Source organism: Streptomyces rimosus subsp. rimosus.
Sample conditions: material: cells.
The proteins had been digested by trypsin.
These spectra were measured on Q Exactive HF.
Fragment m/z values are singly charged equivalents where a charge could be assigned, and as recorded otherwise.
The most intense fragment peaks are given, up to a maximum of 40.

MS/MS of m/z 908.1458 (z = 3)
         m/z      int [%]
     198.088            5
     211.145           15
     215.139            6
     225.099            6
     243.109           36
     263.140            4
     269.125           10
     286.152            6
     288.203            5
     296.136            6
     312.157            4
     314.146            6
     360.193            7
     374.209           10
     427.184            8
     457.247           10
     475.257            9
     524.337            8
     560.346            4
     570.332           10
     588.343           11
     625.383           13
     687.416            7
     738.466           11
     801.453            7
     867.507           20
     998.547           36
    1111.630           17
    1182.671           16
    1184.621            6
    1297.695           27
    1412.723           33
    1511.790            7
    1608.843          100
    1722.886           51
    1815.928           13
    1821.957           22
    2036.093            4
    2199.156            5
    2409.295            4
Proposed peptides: {"ANGAPLYTLVNPVDDALMEITHVLR": 0.99}
Monoisotopic mass: 2721.4160 Da | Error: -0.2 ppm | Intensity explained: 86% | Bond coverage: 18 of 24 | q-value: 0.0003 | Protein's organism: Streptomyces rimosus | Measured neutral mass: 2721.416 Da | Residues whose order the peaks leave open: A1-G3, P5-L6, T8-L9, H22-V23, L24-R25
Annotation: 211.15 (internal-PL); 215.14 (internal-TL); 225.10 (b3-H2O+); 243.11 (b3+); 286.15 (a4+); 288.20 (y2+); 296.14 (b4-H2O+); 312.16 (internal-PVD); 314.15 (b4+); 374.21 (internal-PLY); 427.18 (internal-PVDD); 475.26 (internal-PLYT); 524.34 (y4+); 588.34 (internal-PLYTL); 625.38 (y5+); 738.47 (y6+); 867.51 (y7+); 998.55 (y8+); 1111.63 (y9+); 1182.67 (y10+); 1297.70 (y11+); 1412.72 (y12+); 1511.79 (y13+); 1608.84 (y14+); 1722.89 (y15+); 1821.96 (y16+); 2036.09 (y18+); 2199.16 (y19+); 2409.30 (y21+)